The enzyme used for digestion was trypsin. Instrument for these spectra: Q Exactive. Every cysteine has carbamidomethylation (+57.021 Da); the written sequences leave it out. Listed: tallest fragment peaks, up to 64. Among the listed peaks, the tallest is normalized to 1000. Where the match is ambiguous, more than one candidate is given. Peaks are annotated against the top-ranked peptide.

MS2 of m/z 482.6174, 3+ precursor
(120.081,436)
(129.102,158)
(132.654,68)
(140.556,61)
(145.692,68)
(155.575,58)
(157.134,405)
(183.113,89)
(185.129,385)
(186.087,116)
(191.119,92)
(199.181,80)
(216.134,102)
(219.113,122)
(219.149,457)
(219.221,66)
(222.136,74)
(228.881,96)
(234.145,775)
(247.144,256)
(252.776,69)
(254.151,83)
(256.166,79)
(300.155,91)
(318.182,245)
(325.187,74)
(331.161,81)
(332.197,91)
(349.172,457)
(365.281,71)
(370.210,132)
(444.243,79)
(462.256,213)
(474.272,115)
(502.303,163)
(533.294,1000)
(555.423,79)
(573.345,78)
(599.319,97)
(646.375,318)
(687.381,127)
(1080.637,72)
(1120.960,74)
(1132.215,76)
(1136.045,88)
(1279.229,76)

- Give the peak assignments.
  m/z 120.081: imm(F)
m/z 129.102: y1-H2O
m/z 157.134: internal AL-CO
m/z 185.129: internal AL
m/z 186.087: internal AN
m/z 191.119: internal FA-CO
m/z 216.134: y2-H2O
m/z 219.113: internal FA
m/z 219.149: a2
m/z 234.145: y2
m/z 247.144: b2
m/z 256.166: internal ALA
m/z 300.155: internal AID
m/z 318.182: b3
m/z 331.161: y3-H2O
m/z 332.197: internal FAL
m/z 349.172: y3
m/z 370.210: internal LAAN
m/z 444.243: y4-H2O
m/z 462.256: y4
m/z 502.303: b5
m/z 533.294: y5
m/z 573.345: b6
m/z 646.375: y6
m/z 687.381: b7
m/z 1080.637: b11-NH3

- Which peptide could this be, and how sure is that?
  VFALAANLIAIDSK
Estimated confidence: near certain, 99%
Not ruled out: n/a

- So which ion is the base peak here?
  For m/z 533.294, the assignment is y5: the last 5 residues (AIDSK), charge 1+.

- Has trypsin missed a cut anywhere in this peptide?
  Missed sites: 0.

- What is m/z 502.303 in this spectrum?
  The identity of the m/z 502.303 peak is b5: the first 5 residues (VFALA), charge 1+.